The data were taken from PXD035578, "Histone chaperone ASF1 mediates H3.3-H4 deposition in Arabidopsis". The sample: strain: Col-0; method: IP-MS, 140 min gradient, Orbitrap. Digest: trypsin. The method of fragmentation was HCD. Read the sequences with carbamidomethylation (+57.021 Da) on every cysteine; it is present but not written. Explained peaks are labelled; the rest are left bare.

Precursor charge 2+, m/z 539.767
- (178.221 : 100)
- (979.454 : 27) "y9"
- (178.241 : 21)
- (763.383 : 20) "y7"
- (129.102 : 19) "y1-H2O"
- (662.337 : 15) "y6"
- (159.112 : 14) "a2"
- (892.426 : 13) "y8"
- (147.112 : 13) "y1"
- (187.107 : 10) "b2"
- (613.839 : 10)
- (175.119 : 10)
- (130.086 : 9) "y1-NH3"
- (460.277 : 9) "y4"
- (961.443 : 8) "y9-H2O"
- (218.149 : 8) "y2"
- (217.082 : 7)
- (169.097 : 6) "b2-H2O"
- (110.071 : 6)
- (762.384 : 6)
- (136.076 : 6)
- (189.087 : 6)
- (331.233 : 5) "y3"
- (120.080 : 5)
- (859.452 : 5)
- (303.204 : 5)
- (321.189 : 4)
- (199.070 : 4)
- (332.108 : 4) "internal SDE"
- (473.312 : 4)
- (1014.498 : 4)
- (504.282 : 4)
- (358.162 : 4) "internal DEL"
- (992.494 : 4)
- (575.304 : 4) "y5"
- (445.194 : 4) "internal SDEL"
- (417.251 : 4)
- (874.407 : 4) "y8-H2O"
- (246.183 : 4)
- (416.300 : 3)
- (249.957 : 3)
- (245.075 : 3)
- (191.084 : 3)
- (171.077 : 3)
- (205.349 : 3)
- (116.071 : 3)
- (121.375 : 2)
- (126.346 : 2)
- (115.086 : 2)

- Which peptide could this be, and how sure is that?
  VSETSDELAK
Assignment confidence: 0.99